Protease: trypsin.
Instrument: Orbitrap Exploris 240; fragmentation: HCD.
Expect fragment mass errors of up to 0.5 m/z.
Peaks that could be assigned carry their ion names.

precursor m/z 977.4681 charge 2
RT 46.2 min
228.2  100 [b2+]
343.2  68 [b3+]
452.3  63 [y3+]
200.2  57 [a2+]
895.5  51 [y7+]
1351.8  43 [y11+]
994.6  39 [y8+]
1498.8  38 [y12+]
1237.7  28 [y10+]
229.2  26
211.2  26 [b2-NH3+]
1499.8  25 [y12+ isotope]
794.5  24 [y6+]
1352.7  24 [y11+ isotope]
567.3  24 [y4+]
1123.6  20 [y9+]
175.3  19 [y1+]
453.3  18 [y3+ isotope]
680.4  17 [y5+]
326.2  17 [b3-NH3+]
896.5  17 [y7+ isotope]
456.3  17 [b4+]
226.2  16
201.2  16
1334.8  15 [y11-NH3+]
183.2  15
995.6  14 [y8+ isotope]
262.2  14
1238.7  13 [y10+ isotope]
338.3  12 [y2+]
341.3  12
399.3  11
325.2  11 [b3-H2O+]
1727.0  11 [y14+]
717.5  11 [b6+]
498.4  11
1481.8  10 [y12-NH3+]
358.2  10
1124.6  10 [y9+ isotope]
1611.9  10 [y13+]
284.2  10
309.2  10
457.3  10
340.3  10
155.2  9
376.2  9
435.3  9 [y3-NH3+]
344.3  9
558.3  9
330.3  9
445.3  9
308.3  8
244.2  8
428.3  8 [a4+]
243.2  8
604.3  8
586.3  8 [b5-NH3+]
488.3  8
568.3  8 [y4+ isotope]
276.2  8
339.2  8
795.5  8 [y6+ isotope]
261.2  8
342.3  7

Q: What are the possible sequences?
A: NLDLFNNEVTNLDNYR (99%)

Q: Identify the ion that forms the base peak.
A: m/z 228.2 represents b2+, namely the first 2 residues (NL), charge 1+.

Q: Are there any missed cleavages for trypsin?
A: Count: 0.

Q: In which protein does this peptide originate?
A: Acidic leucine-rich nuclear phosphoprotein 32 family member A isoform X1 (413280, A0A7M7IGS2), residues 122 to 137.

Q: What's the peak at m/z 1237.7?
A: mz=1237.7; ion=y10+; description=the last 10 residues (NEVTNLDNYR), charge 1+